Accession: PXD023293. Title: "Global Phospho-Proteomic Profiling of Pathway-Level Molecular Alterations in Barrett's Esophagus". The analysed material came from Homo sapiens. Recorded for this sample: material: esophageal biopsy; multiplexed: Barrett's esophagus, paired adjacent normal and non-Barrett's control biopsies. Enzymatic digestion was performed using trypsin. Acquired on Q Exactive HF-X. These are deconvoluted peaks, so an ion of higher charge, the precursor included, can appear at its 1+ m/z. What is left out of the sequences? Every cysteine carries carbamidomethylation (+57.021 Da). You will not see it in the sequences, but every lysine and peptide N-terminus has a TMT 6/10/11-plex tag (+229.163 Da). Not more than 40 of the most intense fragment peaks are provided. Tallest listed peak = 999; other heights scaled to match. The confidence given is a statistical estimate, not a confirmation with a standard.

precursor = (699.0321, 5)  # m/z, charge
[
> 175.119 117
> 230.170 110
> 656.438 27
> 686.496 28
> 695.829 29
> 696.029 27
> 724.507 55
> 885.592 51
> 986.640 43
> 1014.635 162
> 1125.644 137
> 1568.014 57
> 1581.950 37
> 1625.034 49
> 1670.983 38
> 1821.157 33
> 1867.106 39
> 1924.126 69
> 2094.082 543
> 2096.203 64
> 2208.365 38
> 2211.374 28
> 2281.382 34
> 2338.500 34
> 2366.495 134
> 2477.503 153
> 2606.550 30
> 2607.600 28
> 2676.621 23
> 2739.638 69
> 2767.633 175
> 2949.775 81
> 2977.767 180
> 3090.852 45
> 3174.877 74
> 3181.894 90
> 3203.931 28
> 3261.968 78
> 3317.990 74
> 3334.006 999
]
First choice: VKAQEPVKGPVSTKPGSCPIILIR (0.99)
Modified residues: only the fixed ones
Elemental formula: C147[13C]16H280N36[15N]4O40S
Monoisotopic mass: 3490.1244 Da
Mass error: -0.1 ppm
Share of listed intensity explained: 49%
Bond coverage: 15 of 23
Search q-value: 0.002
Protein: Elafin (PI3, P19957)
Protein's organism: Homo sapiens
Stretches of unproven order: A3-Q4, P6-V7, P10-V11, S12-K14, P15-S17, P19-I20
Ion assignments: 175.119 [y1] | 230.170 [whole tag] | 686.496 [b2] | 724.507 [y6] | 885.592 [b4] | 986.640 [a5] | 1014.635 [b5] | 1125.644 [y10] | 1568.014 [b8] | 1581.950 [y23²⁺] | 1625.034 [b9] | 1670.983 [y13] | 1821.157 [b11] | 1867.106 [y15] | 1924.126 [y16] | 2281.382 [y17] | 2338.500 [a14] | 2366.495 [b14] | 2477.503 [y19] | 2606.550 [y20] | 2607.600 [b17] | 2739.638 [a18] | 2767.633 [b18] | 2949.775 [a20] | 2977.767 [b20] | 3090.852 [b21] | 3203.931 [b22]